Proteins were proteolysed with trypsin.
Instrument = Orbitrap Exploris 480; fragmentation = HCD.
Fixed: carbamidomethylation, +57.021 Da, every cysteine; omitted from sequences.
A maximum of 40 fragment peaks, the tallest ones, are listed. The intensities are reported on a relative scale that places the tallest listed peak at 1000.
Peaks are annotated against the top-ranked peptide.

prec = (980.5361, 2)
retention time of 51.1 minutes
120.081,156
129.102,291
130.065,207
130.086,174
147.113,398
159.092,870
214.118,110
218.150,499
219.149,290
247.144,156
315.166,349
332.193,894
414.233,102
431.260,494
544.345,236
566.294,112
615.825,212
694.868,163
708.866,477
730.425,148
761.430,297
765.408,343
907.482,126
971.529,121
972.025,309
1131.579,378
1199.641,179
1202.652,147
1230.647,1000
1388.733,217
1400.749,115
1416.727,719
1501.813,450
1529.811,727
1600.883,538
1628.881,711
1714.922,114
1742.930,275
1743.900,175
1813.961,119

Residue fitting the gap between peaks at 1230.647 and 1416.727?
Observed difference: 186.080. Matching residue: tryptophan (W). Residue mass: 186.079.

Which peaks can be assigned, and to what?
y1 +K at 147.11, y2 +A at 218.15, y3 +N at 332.19, y4 +V at 431.26, y5 +L at 544.35, y6 +W at 730.43, y11 at 1199.64, b2 +VF at 247.14, b7 at 761.43, b11 at 1131.58, b11++ at 566.29, b12 +V at 1230.65, b12++ at 615.83, b13 +W at 1416.73, b13++ at 708.87, b14 +L at 1529.81, b14++ at 765.41, b15 +V at 1628.88, b16 +N at 1742.93, b17 +A at 1813.96, b17++ at 907.48, y1-H2O at 129.10, y1-NH3 at 130.09, y3-NH3 at 315.17, y4-NH3 at 414.23, a2 at 219.15, a12 at 1202.65, a13 at 1388.73, a14 at 1501.81, a15 at 1600.88, a16 at 1714.92, prec-H2O++ at 971.53, prec-NH3++ at 972.03, int VN at 214.12, imm. F at 120.08, imm. W at 159.09

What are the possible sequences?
{"VFSGTIRPGSEVWLVNAK": "secure, 99%"}